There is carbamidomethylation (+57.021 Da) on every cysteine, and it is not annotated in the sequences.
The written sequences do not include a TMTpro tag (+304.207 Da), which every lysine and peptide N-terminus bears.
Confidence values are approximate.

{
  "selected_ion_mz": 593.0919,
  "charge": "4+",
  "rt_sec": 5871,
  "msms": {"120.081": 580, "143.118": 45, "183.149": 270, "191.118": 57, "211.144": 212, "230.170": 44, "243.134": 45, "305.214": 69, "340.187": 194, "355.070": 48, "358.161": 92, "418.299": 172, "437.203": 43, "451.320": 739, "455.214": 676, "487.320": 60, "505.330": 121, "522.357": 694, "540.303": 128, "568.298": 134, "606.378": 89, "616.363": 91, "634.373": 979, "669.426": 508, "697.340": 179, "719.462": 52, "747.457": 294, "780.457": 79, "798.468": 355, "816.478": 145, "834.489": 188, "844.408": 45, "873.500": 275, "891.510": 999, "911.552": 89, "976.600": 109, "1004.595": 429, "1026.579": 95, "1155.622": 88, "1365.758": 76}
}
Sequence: LSEISGIPLEDIEFAK (0.99)
Elemental formula: C96[13C]14H179N19[15N]4O33; Explained intensity: 96%; Bonds covered: 14 of 15
Peak identities:
451.320	y1 +K
522.357	y2 +A
669.426	y3 +F
798.468	y4 +E
911.552	y5 +I
1026.579	y6 +D
1155.622	y7 +E
1365.758	y9 +PL
418.299	b1 +L
505.330	b2 +S
634.373	b3 +E
747.457	b4 +I
834.489	b5 +S
891.510	b6 +G
1004.595	b7 +I
780.457	y4-H2O
487.320	b2-H2O
616.363	b3-H2O
816.478	b5-H2O
873.500	b6-H2O
606.378	a3
719.462	a4
976.600	a7
183.149	internal-IP-CO
211.144	internal-IP
243.134	internal-EI
340.187	internal-PLE
358.161	internal-LED
455.214	internal-PLED
568.298	internal-PLEDI
697.340	internal-PLEDIE
120.081	immonium F
305.214	tag ion

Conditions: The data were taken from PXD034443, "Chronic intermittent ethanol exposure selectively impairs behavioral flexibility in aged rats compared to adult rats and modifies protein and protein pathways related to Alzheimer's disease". Sample origin: Rattus norvegicus. Sample details: material: hippocampus; time: aged (70 weeks old at start); tmt mix: ethanol gavage and water gavage rats; fraction: 2. The digest was prepared with trypsin. MS instrument: Q Exactive HF.